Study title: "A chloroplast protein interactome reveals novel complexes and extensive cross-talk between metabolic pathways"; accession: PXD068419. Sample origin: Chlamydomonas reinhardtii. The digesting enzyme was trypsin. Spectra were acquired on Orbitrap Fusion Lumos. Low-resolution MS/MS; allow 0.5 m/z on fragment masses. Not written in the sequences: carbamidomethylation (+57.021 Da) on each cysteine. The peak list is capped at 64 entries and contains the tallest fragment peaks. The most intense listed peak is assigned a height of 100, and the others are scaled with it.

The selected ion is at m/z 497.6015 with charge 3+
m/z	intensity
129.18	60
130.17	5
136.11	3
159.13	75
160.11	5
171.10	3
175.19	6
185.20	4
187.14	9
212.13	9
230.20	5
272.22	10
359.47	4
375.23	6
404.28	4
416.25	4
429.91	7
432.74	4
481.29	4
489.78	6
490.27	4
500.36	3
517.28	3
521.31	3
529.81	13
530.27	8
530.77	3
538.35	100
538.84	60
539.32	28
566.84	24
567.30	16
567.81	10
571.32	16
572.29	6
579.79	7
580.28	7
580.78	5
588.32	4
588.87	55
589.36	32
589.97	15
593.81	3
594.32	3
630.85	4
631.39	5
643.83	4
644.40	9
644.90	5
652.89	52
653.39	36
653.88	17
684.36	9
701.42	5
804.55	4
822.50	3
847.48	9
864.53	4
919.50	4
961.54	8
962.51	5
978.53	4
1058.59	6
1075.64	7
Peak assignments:
175.19 → y1 +R
272.22 → y2 +P
588.32 → y4 +CR
701.42 → y5 +I
864.53 → y6 +Y
432.74 → y6 2+
978.53 → y7 +N
489.78 → y7 2+
1075.64 → y8 +P
538.35 → y8 2+
588.87 → y9 2+ +T
652.89 → y10 2+ +K
187.14 → b2 +SV
416.25 → b4 +KT
571.32 → y4-NH3
684.36 → y5-NH3
847.48 → y6-NH3
159.13 → a2
136.11 → imm Y
572.29 → y4-NH3 iso1
Match: SVKTPNYICRPR
Confidence in the match: 99%
Error: +0.2 ppm; Explained intensity: 45%; Precursor neutral mass: 1489.783 Da; Residues whose order the peaks leave open: S1-V2, C9-R10